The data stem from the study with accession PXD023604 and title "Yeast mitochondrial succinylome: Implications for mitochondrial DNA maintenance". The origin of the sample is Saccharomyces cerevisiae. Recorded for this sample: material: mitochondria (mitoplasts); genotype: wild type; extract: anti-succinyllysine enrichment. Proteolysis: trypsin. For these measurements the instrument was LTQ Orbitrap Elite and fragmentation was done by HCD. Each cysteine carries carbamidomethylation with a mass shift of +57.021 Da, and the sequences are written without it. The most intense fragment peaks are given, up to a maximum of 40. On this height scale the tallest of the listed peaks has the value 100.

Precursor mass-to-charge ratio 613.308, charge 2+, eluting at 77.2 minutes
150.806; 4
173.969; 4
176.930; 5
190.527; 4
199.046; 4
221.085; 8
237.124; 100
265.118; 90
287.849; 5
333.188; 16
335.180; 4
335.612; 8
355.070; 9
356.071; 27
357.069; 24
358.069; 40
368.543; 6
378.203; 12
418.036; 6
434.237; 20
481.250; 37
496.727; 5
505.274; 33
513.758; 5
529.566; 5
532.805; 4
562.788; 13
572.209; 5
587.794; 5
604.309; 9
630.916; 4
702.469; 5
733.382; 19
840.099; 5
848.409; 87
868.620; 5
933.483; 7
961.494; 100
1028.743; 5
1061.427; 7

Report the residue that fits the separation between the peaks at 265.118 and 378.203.
The observed gap, 113.085, agrees with the residue mass of leucine or isoleucine (L/I), 113.084.

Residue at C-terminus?
R, arginine.

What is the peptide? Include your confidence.
1. TYIDK[Succinyl]ATGTR	near certain, 99%

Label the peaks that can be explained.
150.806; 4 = unknown
173.969; 4 = unknown
176.930; 5 = unknown
190.527; 4 = unknown
199.046; 4 = unknown
221.085; 8 = unknown
237.124; 100 = a2
265.118; 90 = b2
287.849; 5 = unknown
333.188; 16 = y3
335.180; 4 = unknown
335.612; 8 = unknown
355.070; 9 = unknown
356.071; 27 = unknown
357.069; 24 = unknown
358.069; 40 = unknown
368.543; 6 = unknown
378.203; 12 = b3
418.036; 6 = unknown
434.237; 20 = y4
481.250; 37 = y8++
496.727; 5 = unknown
505.274; 33 = y5
513.758; 5 = unknown
529.566; 5 = unknown
532.805; 4 = unknown
562.788; 13 = y9++
572.209; 5 = unknown
587.794; 5 = unknown
604.309; 9 = prec-H2O++
630.916; 4 = unknown
702.469; 5 = unknown
733.382; 19 = y6
840.099; 5 = unknown
848.409; 87 = y7
868.620; 5 = unknown
933.483; 7 = unknown
961.494; 100 = y8
1028.743; 5 = unknown
1061.427; 7 = unknown

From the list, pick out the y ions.
y3, y4, y5, y6, y7, y8 and y9.